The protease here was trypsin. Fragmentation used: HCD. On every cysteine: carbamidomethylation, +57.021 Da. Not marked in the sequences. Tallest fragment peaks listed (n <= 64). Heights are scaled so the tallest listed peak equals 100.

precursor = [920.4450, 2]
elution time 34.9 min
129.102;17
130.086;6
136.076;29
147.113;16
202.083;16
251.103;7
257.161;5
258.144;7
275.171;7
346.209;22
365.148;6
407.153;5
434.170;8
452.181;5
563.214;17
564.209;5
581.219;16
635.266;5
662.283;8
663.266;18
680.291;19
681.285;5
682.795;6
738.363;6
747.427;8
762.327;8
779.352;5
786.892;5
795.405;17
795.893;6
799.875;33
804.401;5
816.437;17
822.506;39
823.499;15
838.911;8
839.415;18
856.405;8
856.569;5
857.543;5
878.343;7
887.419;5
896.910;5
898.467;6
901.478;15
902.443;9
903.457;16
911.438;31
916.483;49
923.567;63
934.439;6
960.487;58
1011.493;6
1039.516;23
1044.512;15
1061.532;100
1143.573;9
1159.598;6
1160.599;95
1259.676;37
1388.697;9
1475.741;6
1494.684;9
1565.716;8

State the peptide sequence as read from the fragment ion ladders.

The neutral mass calculated from the precursor m/z 920.4450 and charge 2+ is 1838.875 Da.

y series | from C-terminus | start H2O + H+ (19.018):
y1 147.113: +128.095 = K
y2 275.171: +128.058 = Q
y3 346.209: +71.038 = A
y? 816.437: +470.228 = unidentified residues
y? 903.457: +87.020 = S
y? 960.487: +57.030 = G
y? 1061.532: +101.045 = T
y? 1160.599: +99.067 = V
y? 1259.676: +99.077 = V
y? 1475.741: +216.065 = possibly D + T, or E + S (order not shown)
Interval from the last y ion to the full peptide (MH+): 364.14 = unidentified residues

Series: b; read from: N-terminus; start: a proton (1.007):
b2 251.103: +250.096 = possibly S + Y (order not shown)
b3 365.148: +114.045 = N
b4 452.181: +87.033 = S
b5 581.219: +129.038 = E
b6 680.291: +99.072 = V
b7 779.352: +99.061 = V
b? 1494.684: +715.332 = unidentified residues
b? 1565.716: +71.032 = A
What remains between the final b ion and the whole peptide (MH+, less water)? 256.16 = possibly K + Q (order not shown)

These steps get as far as <250.096>NSEVVTGS<470.228>AQK, leaving the gaps open.

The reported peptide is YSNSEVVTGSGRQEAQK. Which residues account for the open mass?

- YS: calculated 250.095, observed 250.096
- GRQE: calculated 470.224, observed 470.228
The whole peptide comes to 1838.876 Da, against 1838.875 measured.

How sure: firm, 99%
Annotated peaks:
- y1+ +K, 147.113
- y2+ +Q, 275.171
- y3+ +A, 346.209
- y7+, 816.437
- y8+ +S, 903.457
- y9+ +G, 960.487
- y10+ +T, 1061.532
- y11+ +V, 1160.599
- y12+ +V, 1259.676
- y13+ +E, 1388.697
- y14+ +S, 1475.741
- y14++, 738.363
- y15++ +N, 795.405
- y16++ +S, 838.911
- b2+ +YS, 251.103
- b3+ +N, 365.148
- b4+ +S, 452.181
- b5+ +E, 581.219
- b6+ +V, 680.291
- b7+ +V, 779.352
- b14+, 1494.684
- b15+ +A, 1565.716
- y1-H2O+, 129.102
- y1-NH3+, 130.086
- y2-H2O+, 257.161
- y2-NH3+, 258.144
- y10-NH3+, 1044.512
- y11-NH3+, 1143.573
- y15-NH3++, 786.892
- b4-H2O+, 434.170
- b5-H2O+, 563.214
- b6-H2O+, 662.283
- b6-NH3+, 663.266
- b7-NH3+, 762.327
- prec-H2O++, 911.438
- internal SN, 202.083
- immonium Y, 136.076